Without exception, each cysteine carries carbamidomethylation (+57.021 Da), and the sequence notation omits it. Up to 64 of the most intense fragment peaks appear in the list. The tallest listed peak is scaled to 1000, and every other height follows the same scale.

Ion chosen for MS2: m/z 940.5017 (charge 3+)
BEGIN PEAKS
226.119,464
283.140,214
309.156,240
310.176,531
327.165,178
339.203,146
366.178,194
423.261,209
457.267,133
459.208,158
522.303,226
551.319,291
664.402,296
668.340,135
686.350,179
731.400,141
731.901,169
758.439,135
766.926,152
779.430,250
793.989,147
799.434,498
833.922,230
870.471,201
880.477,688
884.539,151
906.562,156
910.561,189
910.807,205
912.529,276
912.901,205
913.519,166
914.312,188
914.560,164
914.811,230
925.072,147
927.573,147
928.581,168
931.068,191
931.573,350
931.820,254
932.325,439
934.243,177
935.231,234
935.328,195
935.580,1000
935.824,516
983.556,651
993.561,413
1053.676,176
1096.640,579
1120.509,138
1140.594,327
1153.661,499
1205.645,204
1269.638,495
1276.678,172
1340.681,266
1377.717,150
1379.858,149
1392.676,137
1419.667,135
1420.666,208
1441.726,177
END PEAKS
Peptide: LPGAPYSIIALGPQTAEM[Oxidation]ITDLGAIYK - 99%
Mods: oxidation on M18
Elemental formula: C129H207N29O39S
From protein: Photosystem II assembly lipoprotein Ycf48 (ycf48, P73069)
Species: Synechocystis sp.
Precursor neutral mass: 2818.483 Da
Peak labels: 310.176: y2 | 423.261: y3 | 551.319: y5 | 664.402: y6 | 779.430: y7 | 880.477: y8 | 993.561: y9 | 1140.594: y10 | 1269.638: y11 | 1340.681: y12 | 1441.726: y13 | 833.922: y15++ | 1276.678: y24++ | 339.203: b4 | 686.350: b7 | 799.434: b8 | 983.556: b10 | 1096.640: b11 | 1153.661: b12 | 1205.645: y11-CH4SO | 1377.717: y13-CH4SO | 668.340: b7-H2O | 226.119: internal PQ | 283.140: internal GPQ | 309.156: internal PQT-H2O | 327.165: internal PQT

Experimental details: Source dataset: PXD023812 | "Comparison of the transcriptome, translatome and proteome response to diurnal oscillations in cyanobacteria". The sample was obtained from Synechocystis sp. PCC 6803 substr. GT-I. Experimental condition: strain: PCC 6803 substrain GT-I; material: cells; medium: BG-11; setting: turbidostat photobioreactor, artificial day-night light regime, 7% CO2. Cleaved with trypsin. The instrument in this experiment was Q Exactive HF; ions were fragmented by HCD.